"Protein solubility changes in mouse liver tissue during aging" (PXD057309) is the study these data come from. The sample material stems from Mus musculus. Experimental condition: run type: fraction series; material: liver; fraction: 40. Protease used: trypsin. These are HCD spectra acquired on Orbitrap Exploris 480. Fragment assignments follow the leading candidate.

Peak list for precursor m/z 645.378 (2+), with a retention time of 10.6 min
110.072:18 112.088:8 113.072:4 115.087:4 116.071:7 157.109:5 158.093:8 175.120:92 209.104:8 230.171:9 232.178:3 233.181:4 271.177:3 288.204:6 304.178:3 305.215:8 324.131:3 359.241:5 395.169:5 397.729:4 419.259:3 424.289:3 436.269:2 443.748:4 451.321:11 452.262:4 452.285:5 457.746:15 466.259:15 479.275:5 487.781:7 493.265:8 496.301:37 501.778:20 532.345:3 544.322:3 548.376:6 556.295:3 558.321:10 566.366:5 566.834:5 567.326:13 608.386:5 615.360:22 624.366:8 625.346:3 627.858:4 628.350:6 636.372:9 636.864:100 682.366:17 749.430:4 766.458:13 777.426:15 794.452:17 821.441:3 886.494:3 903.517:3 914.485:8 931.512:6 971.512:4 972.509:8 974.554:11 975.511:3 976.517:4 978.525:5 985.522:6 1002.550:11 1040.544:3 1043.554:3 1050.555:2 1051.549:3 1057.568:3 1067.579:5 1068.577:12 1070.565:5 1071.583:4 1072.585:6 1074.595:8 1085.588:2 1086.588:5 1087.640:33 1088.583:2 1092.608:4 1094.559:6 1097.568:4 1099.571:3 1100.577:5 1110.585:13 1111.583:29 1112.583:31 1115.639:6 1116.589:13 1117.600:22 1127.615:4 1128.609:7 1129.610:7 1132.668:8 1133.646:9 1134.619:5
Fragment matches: [(175.120, "y1 +R"), (288.204, "y2 +L"), (359.241, "y3 +A"), (496.301, "y4 +H"), (625.346, "y5 +E"), (682.366, "y6 +G"), (452.285, "b1 +(+304.21)-F"), (608.386, "b2 +R"), (794.452, "b4 +GE"), (397.729, "b4(2+)"), (931.512, "b5 +H"), (466.259, "b5(2+)"), (1002.550, "b6 +A"), (501.778, "b6(2+)"), (1115.639, "b7 +L"), (558.321, "b7(2+)"), (157.109, "y1-H2O"), (158.093, "y1-NH3"), (271.177, "y2-NH3"), (479.275, "y4-NH3"), (821.441, "y7-NH3"), (777.426, "b4-NH3"), (914.485, "b5-NH3"), (457.746, "b5-NH3(2+)"), (985.522, "b6-NH3"), (493.265, "b6-NH3(2+)"), (424.289, "a1"), (766.458, "a4"), (903.517, "a5"), (974.554, "a6"), (1087.640, "a7"), (636.372, "parent-H2O(2+)"), (636.864, "parent-NH3(2+)"), (209.104, "int HA"), (324.131, "int GEH"), (395.169, "int GEHA"), (110.072, "immonium H"), (112.088, "immonium R-NH3"), (305.215, "cleaved tag")]
Match: (+304.21)-FRGEHALR
Posterior probability: 99%
Elemental formula: C51[13C]7H93N17[15N]2O14
Monoisotopic mass: 1288.7325 Da
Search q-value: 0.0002
Protein match: NADH dehydrogenase [ubiquinone] iron-sulfur protein 8, mitochondrial (Ndufs8, Q8K3J1)
Protein positions: 97-104
Protein's organism: Mus musculus
Neutral mass: 1288.741 Da